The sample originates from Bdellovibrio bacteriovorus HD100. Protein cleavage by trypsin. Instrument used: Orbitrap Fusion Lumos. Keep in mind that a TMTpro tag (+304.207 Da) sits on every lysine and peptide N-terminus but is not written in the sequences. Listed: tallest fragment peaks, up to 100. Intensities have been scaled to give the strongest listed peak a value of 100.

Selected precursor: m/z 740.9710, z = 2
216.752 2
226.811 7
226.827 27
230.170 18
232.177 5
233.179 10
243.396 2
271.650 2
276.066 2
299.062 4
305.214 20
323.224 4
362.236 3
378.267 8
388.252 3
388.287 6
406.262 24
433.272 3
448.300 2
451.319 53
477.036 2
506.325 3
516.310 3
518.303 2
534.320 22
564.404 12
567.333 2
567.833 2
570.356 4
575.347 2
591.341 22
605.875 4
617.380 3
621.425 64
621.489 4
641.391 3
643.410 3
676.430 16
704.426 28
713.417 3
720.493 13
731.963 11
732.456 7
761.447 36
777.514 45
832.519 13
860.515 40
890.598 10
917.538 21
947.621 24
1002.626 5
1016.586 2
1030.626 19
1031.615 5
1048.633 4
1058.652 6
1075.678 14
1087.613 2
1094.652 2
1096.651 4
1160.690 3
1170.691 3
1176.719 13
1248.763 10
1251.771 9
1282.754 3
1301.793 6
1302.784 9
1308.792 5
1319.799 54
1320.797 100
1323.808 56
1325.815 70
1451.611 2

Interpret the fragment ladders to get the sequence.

The precursor sits at m/z 740.9710 with charge 2+, so the neutral mass is 1479.927 Da.

y series (read from the C-terminus; start 19.018, water plus a proton):
y1 451.319: +432.301 = K(+304.21)
y2 564.404: +113.085 = L/I
y3 621.425: +57.021 = G
y4 720.493: +99.068 = V
y5 777.514: +57.021 = G
y6 890.598: +113.084 = L/I
y7 947.621: +57.023 = G
y8 1075.678: +128.057 = Q
From the final y ion to the whole peptide (MH+): 405.26 = T with the terminal +304.21

b fragments, read from the N-terminus, starting with one proton (1.007):
b1 406.262: +405.255 = T with the terminal +304.21
b2 534.320: +128.058 = Q
b3 591.341: +57.021 = G
b4 704.426: +113.085 = L/I
b5 761.447: +57.021 = G
b6 860.515: +99.068 = V
b7 917.538: +57.023 = G
b8 1030.626: +113.088 = L/I
Delta mass, final b ion to full peptide (MH+ minus water): 432.30 = K(+304.21)

The match is the peptide TQGLGVGLK. Its calculated mass is 1479.927 Da. These steps cannot tell L from I.

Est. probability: 99%
Assigned peaks:
| m/z | ion |
|---|---|
| 451.319 | y1 |
| 564.404 | y2 |
| 621.425 | y3 |
| 720.493 | y4 |
| 777.514 | y5 |
| 890.598 | y6 |
| 947.621 | y7 |
| 1075.678 | y8 |
| 406.262 | b1 |
| 534.320 | b2 |
| 591.341 | b3 |
| 704.426 | b4 |
| 761.447 | b5 |
| 860.515 | b6 |
| 917.538 | b7 |
| 1030.626 | b8 |
| 1058.652 | y8-NH3 |
| 516.310 | b2-H2O |
| 378.267 | a1 |
| 506.325 | a2 |
| 676.430 | a4 |
| 832.519 | a6 |
| 1002.626 | a8 |
| 731.963 | prec-H2O++ |
| 732.456 | prec-NH3++ |
| 305.214 | whole tag |